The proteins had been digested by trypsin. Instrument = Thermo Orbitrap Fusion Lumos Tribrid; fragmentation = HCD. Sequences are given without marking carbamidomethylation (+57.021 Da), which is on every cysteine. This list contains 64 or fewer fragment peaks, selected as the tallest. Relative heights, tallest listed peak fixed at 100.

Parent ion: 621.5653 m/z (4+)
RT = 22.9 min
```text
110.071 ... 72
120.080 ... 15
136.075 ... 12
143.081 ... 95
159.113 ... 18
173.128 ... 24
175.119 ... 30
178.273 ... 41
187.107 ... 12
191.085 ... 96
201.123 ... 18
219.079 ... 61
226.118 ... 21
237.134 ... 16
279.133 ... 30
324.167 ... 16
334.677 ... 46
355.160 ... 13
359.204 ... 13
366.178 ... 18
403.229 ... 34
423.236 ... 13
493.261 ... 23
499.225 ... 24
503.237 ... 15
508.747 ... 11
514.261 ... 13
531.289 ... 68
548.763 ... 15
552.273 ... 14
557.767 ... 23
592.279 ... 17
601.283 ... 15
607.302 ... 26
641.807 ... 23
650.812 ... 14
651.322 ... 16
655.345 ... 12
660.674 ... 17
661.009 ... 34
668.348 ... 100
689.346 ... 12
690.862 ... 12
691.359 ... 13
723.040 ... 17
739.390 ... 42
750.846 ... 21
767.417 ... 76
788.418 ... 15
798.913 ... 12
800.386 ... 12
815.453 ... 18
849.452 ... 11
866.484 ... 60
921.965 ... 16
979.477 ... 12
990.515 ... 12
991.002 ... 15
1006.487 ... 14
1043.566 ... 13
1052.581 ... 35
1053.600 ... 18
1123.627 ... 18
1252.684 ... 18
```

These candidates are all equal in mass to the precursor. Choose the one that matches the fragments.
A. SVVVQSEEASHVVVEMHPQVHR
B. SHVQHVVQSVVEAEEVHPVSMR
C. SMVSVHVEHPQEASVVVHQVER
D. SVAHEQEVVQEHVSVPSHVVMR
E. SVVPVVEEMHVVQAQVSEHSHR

C, peptide SMVSVHVEHPQEASVVVHQVER.

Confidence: high, 99%
Annotated peaks: y1+ (175.119), y3+ (403.229), y4+ (531.289), y5+ (668.348), y5++ (334.677), y6+ (767.417), y7+ (866.484), y9+ (1052.581), y10+ (1123.627), y11+ (1252.684), y12++ (690.862), y13++ (739.390), y13+++ (493.261), y16++ (921.965), y17++ (990.515), y17+++ (660.674), b2+ (219.079), b9+ (1006.487), b10++ (552.273), y4-NH3+ (514.261), y5-NH3+ (651.322), y7-NH3+ (849.452), y14-H2O++ (798.913), b11-H2O++ (607.302), b14-H2O++ (750.846), b15-H2O++ (800.386), a2+ (191.085), internal VS-CO (159.113), internal VS (187.107), internal PQ (226.118), internal VH (237.134), internal SVH (324.167), internal PQE (355.160), internal HVE (366.178), internal VSVH (423.236), internal HVEH (503.237), H immonium (110.071), y17+++ isotope (661.009), y12++ isotope (691.359)